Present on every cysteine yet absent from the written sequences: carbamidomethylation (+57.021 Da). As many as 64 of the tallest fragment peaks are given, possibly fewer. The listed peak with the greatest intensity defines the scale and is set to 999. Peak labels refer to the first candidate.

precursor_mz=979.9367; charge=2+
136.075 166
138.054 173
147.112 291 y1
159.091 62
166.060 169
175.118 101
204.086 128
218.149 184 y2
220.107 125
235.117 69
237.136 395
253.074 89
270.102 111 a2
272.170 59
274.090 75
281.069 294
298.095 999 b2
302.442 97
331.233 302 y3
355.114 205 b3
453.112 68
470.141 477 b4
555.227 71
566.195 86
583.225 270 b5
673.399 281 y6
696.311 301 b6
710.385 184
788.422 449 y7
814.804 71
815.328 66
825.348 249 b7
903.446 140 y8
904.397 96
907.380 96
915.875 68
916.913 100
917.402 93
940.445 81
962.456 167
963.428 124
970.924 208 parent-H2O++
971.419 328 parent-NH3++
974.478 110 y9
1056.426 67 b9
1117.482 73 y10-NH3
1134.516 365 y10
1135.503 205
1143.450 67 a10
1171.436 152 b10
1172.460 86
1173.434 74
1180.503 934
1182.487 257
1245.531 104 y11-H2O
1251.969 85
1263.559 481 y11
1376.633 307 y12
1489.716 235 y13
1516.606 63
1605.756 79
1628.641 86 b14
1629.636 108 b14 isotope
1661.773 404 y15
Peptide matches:
1. CHGDLLECADDRADLAK (prob. 99%)
Cleavages seen: 13 of 16
Peptide ends: one end was not made by the enzyme
Stretches of unproven order: C1-H2, R12-D14

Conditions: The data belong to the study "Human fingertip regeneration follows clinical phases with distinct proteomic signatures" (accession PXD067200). The sample under study is from Homo sapiens. Recorded for this sample: material: wound fluid; clinical group: fingertip amputation wound; treatment: silicone finger cap. The digesting enzyme was trypsin. Acquisition was done on Q Exactive HF.